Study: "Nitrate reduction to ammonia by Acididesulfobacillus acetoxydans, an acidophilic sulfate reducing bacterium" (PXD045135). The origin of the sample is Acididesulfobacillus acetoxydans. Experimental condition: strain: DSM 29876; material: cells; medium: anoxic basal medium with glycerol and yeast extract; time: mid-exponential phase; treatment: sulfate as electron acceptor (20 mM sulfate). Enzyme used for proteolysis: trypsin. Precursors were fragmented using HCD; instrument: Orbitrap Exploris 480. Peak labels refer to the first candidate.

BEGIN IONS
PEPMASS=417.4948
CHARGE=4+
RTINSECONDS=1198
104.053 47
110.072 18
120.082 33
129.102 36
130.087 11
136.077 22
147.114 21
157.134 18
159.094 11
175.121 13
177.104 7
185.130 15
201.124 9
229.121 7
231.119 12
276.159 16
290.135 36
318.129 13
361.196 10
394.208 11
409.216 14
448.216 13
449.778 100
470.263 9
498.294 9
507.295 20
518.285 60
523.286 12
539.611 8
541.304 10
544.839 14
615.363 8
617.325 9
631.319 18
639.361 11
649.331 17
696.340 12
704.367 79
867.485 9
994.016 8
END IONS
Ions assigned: y(1) = 147.11, y(8)^2+ = 449.78, y(9)^2+ = 507.30, b(4) = 470.26, b(5) = 541.30, y(1)-18 = 129.10, y(1)-17 = 130.09, y(9)-18^2+ = 498.29, b(5)-18 = 523.29, internal-PGRAEK = 639.36
Peptide: QIDLAIDPGRAEKIK
Match confidence: good, 90%
Lower-ranked matches: -
Precursor mass error: +5.2 ppm
Measured neutral mass: 1665.950 Da
Stretches of unproven order: Q1-L4, P8-I14